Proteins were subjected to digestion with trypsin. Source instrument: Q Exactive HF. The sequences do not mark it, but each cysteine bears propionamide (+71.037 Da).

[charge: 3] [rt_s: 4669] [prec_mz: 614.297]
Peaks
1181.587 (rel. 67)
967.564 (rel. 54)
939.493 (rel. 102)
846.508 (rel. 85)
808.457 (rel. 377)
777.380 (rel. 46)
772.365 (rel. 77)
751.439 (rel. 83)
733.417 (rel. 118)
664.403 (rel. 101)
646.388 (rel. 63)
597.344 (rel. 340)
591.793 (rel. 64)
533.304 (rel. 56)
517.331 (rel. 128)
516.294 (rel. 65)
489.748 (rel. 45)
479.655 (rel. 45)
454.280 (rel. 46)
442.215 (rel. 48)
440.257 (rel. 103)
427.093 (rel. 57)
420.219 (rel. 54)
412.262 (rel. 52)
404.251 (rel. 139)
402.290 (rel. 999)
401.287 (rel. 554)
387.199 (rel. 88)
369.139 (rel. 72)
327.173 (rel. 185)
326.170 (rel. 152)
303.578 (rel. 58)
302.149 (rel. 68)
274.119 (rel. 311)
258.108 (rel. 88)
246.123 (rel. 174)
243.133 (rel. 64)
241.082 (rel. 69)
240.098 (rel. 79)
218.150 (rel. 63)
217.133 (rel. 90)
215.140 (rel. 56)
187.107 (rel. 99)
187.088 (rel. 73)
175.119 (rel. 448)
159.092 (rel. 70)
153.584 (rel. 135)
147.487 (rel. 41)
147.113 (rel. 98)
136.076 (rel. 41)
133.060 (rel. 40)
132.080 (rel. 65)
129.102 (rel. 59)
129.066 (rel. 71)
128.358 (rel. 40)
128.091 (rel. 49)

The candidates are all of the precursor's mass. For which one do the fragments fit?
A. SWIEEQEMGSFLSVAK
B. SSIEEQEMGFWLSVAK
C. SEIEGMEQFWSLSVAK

A, peptide SWIEEQEMGSFLSVAK.

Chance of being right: 99%
What each peak is: y8 808.46, b2 274.12, a2 246.12, y4 404.25, y5 517.33, y7-H2O 733.42, y9 939.49, y6 664.40, y1 147.11, b3 387.20, y7 751.44, imm. W 159.09, y6-H2O 646.39, y2 218.15, y1-H2O 129.10